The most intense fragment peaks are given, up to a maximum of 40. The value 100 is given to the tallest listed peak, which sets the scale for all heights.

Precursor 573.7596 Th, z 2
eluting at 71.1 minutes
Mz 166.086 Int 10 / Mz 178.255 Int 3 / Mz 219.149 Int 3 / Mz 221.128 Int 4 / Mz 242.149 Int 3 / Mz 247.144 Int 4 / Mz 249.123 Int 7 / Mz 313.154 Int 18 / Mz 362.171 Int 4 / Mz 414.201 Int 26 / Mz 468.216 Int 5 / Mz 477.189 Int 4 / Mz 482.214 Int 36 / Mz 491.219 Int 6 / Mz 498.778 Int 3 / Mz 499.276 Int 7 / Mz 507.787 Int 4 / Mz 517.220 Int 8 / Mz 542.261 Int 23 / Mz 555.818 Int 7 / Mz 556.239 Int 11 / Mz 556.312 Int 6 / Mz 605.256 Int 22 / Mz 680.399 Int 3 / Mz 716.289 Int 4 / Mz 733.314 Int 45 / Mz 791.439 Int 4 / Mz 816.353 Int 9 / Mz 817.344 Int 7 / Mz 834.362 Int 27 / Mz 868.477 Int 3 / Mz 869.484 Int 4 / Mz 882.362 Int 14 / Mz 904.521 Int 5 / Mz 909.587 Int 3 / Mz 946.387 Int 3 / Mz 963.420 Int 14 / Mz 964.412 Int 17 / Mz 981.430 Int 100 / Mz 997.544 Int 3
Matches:
1) FVDDQQTFF [99%]
PTMs: none
Calculated mass: 1145.5029 Da
Precursor error: +1.5 ppm
Share of listed intensity explained: 72%
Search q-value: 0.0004
Protein: DNA damage-binding protein 1 (DDB1, Q16531)
Position in protein: 451-459
Observed mass: 1145.505 Da
Assigned peaks: y1+ +F at 166.09; y2+ +F at 313.15; y3+ +T at 414.20; y4+ +Q at 542.26; b2+ +FV at 247.14; b3+ +D at 362.17; b5+ +DQ at 605.26; b6+ +Q at 733.31; b7+ +T at 834.36; b8+ +F at 981.43; y7-H2O+ at 882.36; b6-NH3+ at 716.29; b7-H2O+ at 816.35; b8-H2O+ at 963.42; b8-NH3+ at 964.41; a2+ at 219.15; int(TF-CO) at 221.13; int(TF) at 249.12

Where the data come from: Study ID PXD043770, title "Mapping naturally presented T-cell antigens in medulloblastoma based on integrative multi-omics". The sample originates from Homo sapiens. Digestion: none; peptides measured without protease treatment. Fragmentation by CID; spectra measured on Orbitrap Fusion Lumos.